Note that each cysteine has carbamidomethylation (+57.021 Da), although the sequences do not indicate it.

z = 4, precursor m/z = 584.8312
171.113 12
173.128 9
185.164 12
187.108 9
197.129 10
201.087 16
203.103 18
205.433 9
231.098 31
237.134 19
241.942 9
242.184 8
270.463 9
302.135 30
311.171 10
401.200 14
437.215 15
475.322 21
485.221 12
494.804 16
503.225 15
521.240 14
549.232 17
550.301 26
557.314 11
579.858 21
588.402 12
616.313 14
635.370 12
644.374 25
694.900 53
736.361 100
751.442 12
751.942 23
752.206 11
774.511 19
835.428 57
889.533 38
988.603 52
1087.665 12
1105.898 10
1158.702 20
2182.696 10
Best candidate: VHAELADVLTEAVVDSVLSIKK 99%
PTMs: none
Theoretical neutral mass: 2335.2999 Da
Precursor error: -1.8 ppm
Share of listed intensity explained: 79%
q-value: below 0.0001
Observed mass: 2335.296 Da
Identified fragments:
171.11	AV internal
187.11	SV internal
201.09	AE internal
203.10	TE-CO internal
231.10	TE internal
237.13	b2+
242.18	IK internal
302.14	TEA internal
311.17	b6++
401.20	TEAV internal
437.22	b4+
475.32	y4+
494.80	y9++
550.30	b5+
579.86	y11++
588.40	y5+
616.31	b12-H2O++
635.37	y12-H2O++
644.37	y12++
694.90	y13++
736.36	b7+
751.44	y14++
774.51	y7+
835.43	b8+
889.53	y8+
988.60	y9+
1087.67	y10+
1158.70	y11+

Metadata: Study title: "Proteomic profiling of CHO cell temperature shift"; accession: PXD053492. The origin of the sample is Cricetulus griseus. Recorded for this sample: strain: CHO-K1 (monoclonal antibody producing); material: cells; medium: SFM-II; treatment: temperature shift to 31 °C. The digesting enzyme was trypsin. Fragmentation was carried out by HCD, with Orbitrap Eclipse as the instrument.